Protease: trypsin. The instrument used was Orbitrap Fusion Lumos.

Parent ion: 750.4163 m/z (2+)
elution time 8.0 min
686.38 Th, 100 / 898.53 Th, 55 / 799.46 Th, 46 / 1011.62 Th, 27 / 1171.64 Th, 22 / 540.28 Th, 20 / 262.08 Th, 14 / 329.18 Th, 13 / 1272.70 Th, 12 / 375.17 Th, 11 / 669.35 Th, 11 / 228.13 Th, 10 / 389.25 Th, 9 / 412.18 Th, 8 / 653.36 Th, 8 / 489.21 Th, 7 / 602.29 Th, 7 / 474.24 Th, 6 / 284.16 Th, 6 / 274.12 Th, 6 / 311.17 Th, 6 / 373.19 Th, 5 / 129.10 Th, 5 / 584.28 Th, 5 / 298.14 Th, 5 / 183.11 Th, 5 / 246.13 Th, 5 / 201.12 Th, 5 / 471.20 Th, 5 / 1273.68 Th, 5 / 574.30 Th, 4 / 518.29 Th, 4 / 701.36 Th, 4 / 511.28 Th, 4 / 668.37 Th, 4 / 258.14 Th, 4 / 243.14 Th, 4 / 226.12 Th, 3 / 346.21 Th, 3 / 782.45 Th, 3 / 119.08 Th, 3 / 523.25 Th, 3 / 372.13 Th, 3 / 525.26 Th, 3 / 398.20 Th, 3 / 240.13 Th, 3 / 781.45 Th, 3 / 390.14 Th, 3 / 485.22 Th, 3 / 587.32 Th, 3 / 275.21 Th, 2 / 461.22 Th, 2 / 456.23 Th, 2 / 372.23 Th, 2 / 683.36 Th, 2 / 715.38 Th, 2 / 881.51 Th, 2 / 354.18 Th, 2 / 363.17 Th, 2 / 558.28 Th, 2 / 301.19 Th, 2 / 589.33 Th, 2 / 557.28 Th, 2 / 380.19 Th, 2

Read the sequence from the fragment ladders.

Precursor neutral mass is 1498.818 Da (m/z 750.4163, charge state 2+).

y series | from C-terminus | start H2O + H+ (19.018):
y2 275.21: +256.19 = perhaps K + K
y3 389.25: +114.04 = N
y4 518.29: +129.04 = E
y5 589.33: +71.04 = A
y6 686.38: +97.05 = P
y7 799.46: +113.08 = L/I
y8 898.53: +99.07 = V
y9 1011.62: +113.09 = L/I
y10 1171.64: +160.02 = C(+57.02)
y11 1272.70: +101.06 = T
Spacing between the final y ion and MH+: 227.13 = a gap that may be A + R, or L/I + N, or Q + V (this step gives no order)

Here is the b series, read from the N-terminus and starting from a proton (1.007):
b 228.13: +227.12 = a gap that may be A + R, or L/I + N, or Q + V (this step gives no order)
b 329.18: +101.05 = T
b 489.21: +160.03 = C(+57.02)
b 602.29: +113.08 = L/I
b 701.36: +99.07 = V

That gives <227.12>TC(+57.02)LVLPAEN<256.19>; these steps do not settle the rest. L stands for leucine or isoleucine, which have the same mass.

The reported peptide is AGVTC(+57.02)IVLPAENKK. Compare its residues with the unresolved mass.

AGV accounts for the 227.12 gap (calc. 227.127).
KK accounts for the 256.19 gap (calc. 256.190).
Calculated mass 1498.818 Da; observed 1498.818 Da.

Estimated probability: 99%
Peaks accounted for: y2 at 275.21 | y3 at 389.25 | y4 at 518.29 | y5 at 589.33 | y6 at 686.38 | y7 at 799.46 | y8 at 898.53 | y9 at 1011.62 | y10 at 1171.64 | y11 at 1272.70 | b3 at 228.13 | b4 at 329.18 | b5 at 489.21 | b6 at 602.29 | b7 at 701.36 | y1-H2O at 129.10 | y3-NH3 at 372.23 | y6-H2O at 668.37 | y6-NH3 at 669.35 | y7-H2O at 781.45 | y8-NH3 at 881.51 | b4-H2O at 311.17 | b5-H2O at 471.20 | b6-H2O at 584.28 | a4 at 301.19 | a5 at 461.22 | a6 at 574.30 | int VT-H2O at 183.11 | int VT at 201.12 | int GVT-H2O at 240.13 | int NK at 243.14 | int C(+57.02)I-CO at 246.13 | int GVT at 258.14 | int TC(+57.02) at 262.08 | int C(+57.02)I at 274.12 | int PAE at 298.14 | int C(+57.02)IV at 373.19 | int TC(+57.02)I at 375.17 | int PAEN at 412.18 | int VTC(+57.02)I at 474.24 | int PAENK at 540.28